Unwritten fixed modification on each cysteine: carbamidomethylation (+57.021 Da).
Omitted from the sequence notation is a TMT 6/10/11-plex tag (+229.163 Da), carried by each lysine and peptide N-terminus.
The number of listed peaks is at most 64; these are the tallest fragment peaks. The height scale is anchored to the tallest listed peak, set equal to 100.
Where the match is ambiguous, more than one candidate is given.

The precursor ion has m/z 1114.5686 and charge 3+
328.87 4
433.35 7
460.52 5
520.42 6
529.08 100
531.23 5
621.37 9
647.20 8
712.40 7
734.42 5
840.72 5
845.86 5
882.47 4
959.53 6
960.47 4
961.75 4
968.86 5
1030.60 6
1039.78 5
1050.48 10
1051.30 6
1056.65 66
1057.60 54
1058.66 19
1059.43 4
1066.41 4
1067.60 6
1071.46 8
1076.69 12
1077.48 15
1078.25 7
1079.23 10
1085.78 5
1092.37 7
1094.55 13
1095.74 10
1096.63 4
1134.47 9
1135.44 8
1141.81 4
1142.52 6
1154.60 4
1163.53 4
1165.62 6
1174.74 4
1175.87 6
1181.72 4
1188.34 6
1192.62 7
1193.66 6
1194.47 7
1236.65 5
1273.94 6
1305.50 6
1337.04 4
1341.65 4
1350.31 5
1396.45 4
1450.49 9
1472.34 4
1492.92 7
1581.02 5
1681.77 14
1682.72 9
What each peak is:
y2 +GK	433.35
y3 +S	520.42
y4 +T	621.37
y5 +L	734.42
y8 +PGA	959.53
y9 +P	1056.65
y9^2	529.08
b3 +TEA	531.23
b8	1094.55
b9 +S	1181.72
b18^2	1079.23
b8-H2O	1076.69
b8-NH3	1077.48
b9-H2O	1163.53
b19-H2O^2	1134.47
y9 isotope	1057.60
b8 isotope	1095.74
Putative peptide: TEAVS[+79.9663]PTVSQLSAVFENSEPPGALTSGK
Estimated probability: 85%
Not ruled out: something unlisted - 15%
Modified residues: phosphorylation on S5 | Calculated monoisotopic mass: 3340.6845 Da | Error: -0.2 ppm | Matched intensity: 54% | Source protein: Neurabin-1 (Ppp1r9a, H3BJD6) | Residues: 195-222 | Measured neutral mass: 3340.684 Da

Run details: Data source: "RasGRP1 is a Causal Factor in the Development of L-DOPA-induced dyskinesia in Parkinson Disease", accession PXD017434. Organism of origin: Mus musculus. The proteins had been digested by trypsin. Instrument and fragmentation method: Orbitrap Fusion, CID. Fragment m/z values are accurate only to about 0.5.